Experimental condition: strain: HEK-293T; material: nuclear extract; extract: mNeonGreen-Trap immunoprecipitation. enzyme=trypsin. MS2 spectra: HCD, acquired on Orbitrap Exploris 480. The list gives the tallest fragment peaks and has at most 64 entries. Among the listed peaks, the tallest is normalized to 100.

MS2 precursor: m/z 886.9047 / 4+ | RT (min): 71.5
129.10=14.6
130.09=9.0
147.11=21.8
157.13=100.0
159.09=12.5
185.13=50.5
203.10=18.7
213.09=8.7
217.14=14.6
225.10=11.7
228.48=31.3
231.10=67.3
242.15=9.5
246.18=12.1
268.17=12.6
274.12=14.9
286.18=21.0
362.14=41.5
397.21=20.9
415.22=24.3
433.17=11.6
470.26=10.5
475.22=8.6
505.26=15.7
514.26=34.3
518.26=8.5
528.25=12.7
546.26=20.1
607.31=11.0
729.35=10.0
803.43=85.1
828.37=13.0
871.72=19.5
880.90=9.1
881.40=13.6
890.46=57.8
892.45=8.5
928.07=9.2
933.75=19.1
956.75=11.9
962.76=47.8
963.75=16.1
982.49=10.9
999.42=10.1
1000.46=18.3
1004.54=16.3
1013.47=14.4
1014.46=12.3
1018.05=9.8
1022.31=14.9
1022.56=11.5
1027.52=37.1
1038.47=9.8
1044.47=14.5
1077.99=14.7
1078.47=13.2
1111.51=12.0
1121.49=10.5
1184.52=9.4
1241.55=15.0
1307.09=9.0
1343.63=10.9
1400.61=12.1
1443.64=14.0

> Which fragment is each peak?
147.11 is y1; 246.18 is y2; 803.43 is y8; 890.46 is y9; 1027.52 is y10; 514.26 is y10(2+); 607.31 is y12(2+); 729.35 is y14(2+); 880.90 is y17(2+); 1013.47 is y19(2+); 1077.99 is y20(2+); 1184.52 is y22(2+); 1241.55 is y23(2+); 1307.09 is y24(2+); 871.72 is y24(3+); 933.75 is y25(3+); 1443.64 is y26(2+); 962.76 is y26(3+); 1000.46 is y27(3+); 185.13 is b2; 286.18 is b3; 415.22 is b4; 546.26 is b5; 1044.47 is b18(2+); 129.10 is y1-H2O; 130.09 is y1-NH3; 505.26 is y10-H2O(2+); 268.17 is b3-H2O; 397.21 is b4-H2O; 528.25 is b5-H2O; 157.13 is a2; 518.26 is a5; 203.10 is TE-CO internal; 213.09 is TE-H2O internal; 225.10 is HS internal; 231.10 is TE internal; 274.12 is SW internal; 362.14 is TEM internal; 475.22 is ITEM internal; 159.09 is imm. W; 881.40 is y17(2+)+i

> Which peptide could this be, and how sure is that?
AITEMISWMNNVEHQTSDEDSVHSPSSASQVK - 99%

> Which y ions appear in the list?
y1, y2, y8, y9, y10, y12, y14, y17, y19, y20, y22, y23, y24, y25, y26 and y27.